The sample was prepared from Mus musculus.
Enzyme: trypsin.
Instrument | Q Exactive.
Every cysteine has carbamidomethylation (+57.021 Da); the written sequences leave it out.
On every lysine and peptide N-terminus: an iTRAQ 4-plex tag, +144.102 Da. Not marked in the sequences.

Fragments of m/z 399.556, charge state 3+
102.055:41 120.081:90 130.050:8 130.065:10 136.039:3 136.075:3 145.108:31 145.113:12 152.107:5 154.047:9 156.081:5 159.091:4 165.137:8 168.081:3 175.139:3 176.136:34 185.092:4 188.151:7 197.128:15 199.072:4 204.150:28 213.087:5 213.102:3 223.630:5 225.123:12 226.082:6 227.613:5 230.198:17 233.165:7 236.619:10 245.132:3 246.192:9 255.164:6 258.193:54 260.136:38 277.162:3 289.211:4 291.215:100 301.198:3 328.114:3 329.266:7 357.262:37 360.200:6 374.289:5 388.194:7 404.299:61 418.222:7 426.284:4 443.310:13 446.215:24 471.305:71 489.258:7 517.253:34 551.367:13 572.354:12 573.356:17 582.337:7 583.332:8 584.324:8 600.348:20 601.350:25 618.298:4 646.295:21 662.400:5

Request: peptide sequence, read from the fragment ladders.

The precursor appears at m/z 399.556 with charge 3+; its neutral mass is 1195.646 Da.

Here is the y series, read from the C-terminus and starting from water plus a proton (19.018):
y1 291.215: +272.197 = K(+144.10)
y2 404.299: +113.084 = L/I
y3 551.367: +147.068 = F
Gap from the last y ion to MH+: 645.29 = a stretch of undetermined residues

b ladder (N-terminus first), start = proton (1.007):
b1 260.136: +259.129 = D with the terminal +144.10
b2 446.215: +186.079 = W
b3 517.253: +71.038 = A
b4 646.295: +129.042 = E
Beyond the last b ion, up to the whole peptide (MH+, less water): 532.35 = a stretch of undetermined residues

The peptide DWAEFLK is the match, with a theoretical mass of 1195.648 Da. Telling L from I takes more than these masses.

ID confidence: 98%
Assignments: 102.055 immonium E; 120.081 immonium F; 145.108 tag ion; 159.091 immonium W; 260.136 b1+; 291.215 y1+; 404.299 y2+; 418.222 a2+; 446.215 b2+; 489.258 a3+; 517.253 b3+; 551.367 y3+; 618.298 a4+; 646.295 b4+; 662.400 y4-H2O+